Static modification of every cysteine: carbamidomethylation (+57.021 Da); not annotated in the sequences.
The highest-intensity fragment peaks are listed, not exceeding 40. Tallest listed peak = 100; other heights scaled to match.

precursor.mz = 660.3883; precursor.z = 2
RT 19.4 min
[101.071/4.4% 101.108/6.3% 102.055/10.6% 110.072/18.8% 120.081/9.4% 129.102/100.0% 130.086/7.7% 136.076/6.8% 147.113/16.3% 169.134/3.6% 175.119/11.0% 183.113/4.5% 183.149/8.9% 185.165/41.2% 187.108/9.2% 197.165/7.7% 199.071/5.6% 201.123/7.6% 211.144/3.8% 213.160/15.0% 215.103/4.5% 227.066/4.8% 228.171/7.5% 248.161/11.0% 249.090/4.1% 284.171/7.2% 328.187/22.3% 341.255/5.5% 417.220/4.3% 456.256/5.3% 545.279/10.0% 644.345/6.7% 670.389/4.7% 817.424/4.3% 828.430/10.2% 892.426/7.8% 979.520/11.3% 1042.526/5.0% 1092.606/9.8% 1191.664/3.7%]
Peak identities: 147.11 is y1, 248.16 is y2, 979.52 is y9, 1092.61 is y10, 1191.66 is y11, 228.17 is b2, 341.26 is b3, 129.10 is y1-H2O, 130.09 is y1-NH3, 211.14 is b2-NH3, 101.11 is a1, 101.07 is imm Q, 120.08 is imm F
Candidates, best first:
1. KVISAQNAFLTK (0.90)
Share of listed intensity explained: 44% | Backbone bonds with an ion: 5 of 11 | Measured neutral mass: 1318.762 Da | Order not shown by the fragments: S4-L10

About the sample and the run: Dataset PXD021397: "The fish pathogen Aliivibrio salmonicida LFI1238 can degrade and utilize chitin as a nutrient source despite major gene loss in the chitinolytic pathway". Sample source (organism): Aliivibrio salmonicida LFI1238. The digest was prepared with trypsin. Tandem mass spectra were obtained on Q Exactive by means of HCD fragmentation.